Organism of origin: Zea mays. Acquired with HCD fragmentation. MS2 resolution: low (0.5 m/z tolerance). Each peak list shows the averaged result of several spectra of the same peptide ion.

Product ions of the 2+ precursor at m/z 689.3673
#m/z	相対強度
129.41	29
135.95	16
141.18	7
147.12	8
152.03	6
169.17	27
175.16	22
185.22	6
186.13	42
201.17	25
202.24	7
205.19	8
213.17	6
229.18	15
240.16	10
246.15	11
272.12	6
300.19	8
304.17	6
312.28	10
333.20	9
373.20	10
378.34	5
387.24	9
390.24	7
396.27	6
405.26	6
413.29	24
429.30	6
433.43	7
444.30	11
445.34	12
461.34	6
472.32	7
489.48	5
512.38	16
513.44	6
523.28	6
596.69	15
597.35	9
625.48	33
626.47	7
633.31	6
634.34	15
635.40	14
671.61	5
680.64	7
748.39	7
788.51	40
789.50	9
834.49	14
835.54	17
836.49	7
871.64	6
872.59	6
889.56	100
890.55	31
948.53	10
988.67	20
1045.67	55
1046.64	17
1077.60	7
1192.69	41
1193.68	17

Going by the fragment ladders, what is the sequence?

The neutral mass calculated from the precursor m/z 689.3673 and charge 2+ is 1376.720 Da.

y ions, from the C-terminus, starting at water plus a proton (19.018):
y1 175.16: +156.14 = R
y2 312.28: +137.12 = H
y3 413.29: +101.01 = T
y4 512.38: +99.09 = V
y5 625.48: +113.10 = L/I
y6 788.51: +163.03 = Y
y7 889.56: +101.05 = T
y8 988.67: +99.11 = V
y9 1045.67: +57.00 = G
y10 1192.69: +147.02 = F
Delta mass, final y ion to intact peptide (MH+): 185.04 = a gap that could be A + N, or G + K/Q

b-ion ladder, read starting at the N-terminus, from a single proton (1.007):
b2 186.13: +185.12 = a gap that could be A + N, or G + K/Q
b3 333.20: +147.07 = F
b4 390.24: +57.04 = G
b5 489.48: +99.24 = V

Reading, N- to C-terminus: (185.12 Da)FGVTYLVTHR (unresolved stretches are given as masses). L = Leu or Ile.

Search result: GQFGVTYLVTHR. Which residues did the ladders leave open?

GQ accounts for the 185.12 gap (calc. 185.080).
Its calculated mass is 1376.720 Da, and the precursor gives 1376.720.

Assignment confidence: almost certain
Matched peaks:
y1: 175.16
y2: 312.28
y3: 413.29
y4: 512.38
y5: 625.48
y6: 788.51
y7: 889.56
y7^2: 445.34
y8: 988.67
y9: 1045.67
y9^2: 523.28
y10: 1192.69
b2: 186.13
b3: 333.20
b4: 390.24
b5: 489.48
y3-17: 396.27
y7-18: 871.64
b2-17: 169.17
b4-17: 373.20
b5-17: 472.32
b9-17: 948.53
a5: 461.34
p-18^2: 680.64
y4 13C: 513.44
y5 13C: 626.47
y6 13C: 789.50
y7 13C: 890.55
y9 13C: 1046.64
y10 13C: 1193.68